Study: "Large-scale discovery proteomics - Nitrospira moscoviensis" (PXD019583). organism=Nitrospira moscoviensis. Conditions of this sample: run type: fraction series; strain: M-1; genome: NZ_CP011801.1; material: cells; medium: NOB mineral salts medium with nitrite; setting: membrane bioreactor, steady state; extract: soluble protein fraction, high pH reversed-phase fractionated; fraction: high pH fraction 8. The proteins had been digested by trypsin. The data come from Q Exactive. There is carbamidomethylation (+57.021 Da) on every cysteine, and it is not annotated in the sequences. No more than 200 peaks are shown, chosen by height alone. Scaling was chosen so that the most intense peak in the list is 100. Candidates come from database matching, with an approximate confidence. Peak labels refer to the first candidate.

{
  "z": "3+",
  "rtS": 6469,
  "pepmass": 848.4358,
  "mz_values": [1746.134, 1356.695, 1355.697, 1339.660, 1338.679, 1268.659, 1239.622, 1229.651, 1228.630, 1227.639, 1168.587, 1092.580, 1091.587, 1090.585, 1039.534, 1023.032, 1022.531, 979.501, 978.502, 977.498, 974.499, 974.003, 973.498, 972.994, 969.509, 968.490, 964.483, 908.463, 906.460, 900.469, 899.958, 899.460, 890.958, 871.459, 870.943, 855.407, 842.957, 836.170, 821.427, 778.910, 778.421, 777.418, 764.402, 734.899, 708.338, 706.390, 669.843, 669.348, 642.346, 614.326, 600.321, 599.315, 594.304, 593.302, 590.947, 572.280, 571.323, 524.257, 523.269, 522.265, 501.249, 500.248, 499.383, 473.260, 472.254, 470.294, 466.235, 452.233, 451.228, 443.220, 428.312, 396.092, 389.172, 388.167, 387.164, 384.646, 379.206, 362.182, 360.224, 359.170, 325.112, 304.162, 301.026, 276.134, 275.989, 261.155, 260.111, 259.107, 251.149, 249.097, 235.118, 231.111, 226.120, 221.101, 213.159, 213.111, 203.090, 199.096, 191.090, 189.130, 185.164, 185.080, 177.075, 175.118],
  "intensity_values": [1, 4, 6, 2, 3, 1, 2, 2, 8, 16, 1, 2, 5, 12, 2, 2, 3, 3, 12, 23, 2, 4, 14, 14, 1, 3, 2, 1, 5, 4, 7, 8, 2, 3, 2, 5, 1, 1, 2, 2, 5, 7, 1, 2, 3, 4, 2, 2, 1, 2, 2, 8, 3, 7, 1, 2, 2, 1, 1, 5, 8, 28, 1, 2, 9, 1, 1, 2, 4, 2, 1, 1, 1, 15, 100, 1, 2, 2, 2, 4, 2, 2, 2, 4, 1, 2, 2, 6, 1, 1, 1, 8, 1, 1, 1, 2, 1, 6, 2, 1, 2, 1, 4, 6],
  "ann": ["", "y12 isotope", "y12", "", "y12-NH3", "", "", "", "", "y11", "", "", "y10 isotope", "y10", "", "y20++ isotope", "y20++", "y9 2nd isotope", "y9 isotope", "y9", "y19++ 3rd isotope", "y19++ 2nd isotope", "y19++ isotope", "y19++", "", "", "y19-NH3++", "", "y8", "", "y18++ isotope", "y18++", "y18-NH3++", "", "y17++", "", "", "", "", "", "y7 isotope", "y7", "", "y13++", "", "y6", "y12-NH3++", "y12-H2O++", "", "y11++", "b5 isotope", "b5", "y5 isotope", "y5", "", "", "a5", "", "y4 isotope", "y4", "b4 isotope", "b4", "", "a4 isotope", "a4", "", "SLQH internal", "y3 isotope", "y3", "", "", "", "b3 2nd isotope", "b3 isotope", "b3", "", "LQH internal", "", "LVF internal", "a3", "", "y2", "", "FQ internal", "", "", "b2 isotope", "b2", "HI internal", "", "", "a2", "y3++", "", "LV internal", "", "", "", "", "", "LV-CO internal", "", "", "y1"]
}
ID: [-17.0265]-QFQLVFGGGASLQHIAEAIAAFER
Probability correct: 99%
Formula: C117H175N31O33
Observed mass: 2542.286 Da
Residues whose order the peaks leave open: Q1-F2, G8-S11